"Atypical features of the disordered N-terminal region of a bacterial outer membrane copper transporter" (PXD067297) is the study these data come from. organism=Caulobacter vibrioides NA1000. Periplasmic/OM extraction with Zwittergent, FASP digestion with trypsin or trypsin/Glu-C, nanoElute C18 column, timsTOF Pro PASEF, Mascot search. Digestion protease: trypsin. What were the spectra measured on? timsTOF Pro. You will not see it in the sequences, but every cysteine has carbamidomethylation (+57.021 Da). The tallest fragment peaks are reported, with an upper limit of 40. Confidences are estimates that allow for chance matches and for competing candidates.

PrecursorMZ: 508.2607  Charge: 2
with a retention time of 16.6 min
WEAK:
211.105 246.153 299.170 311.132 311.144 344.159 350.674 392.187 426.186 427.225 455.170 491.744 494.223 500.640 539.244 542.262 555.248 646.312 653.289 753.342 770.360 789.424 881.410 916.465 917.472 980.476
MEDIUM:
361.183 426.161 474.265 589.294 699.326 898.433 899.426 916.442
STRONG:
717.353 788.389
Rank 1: VQAQDIDAR [99%]
Modified residues: none | Precursor mass error: -2.5 ppm | Intensity explained: 83% | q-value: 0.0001 | From protein: Intermediate filament-like cell shape determinant creS (creS, A0A0H3CD98) | Location: 183-191 | Observed mass: 1014.507 Da | Residues whose order the peaks leave open: A8-R9
Peak annotations:
* 211.105 = b2-NH3
* 246.153 = y2
* 299.170 = b3
* 344.159 = y3-NH3
* 361.183 = y3
* 427.225 = b4
* 474.265 = y4
* 542.262 = b5
* 589.294 = y5
* 717.353 = y6
* 753.342 = b7-NH3
* 770.360 = b7
* 788.389 = y7
* 898.433 = y8-H2O
* 899.426 = y8-NH3
* 916.442 = y8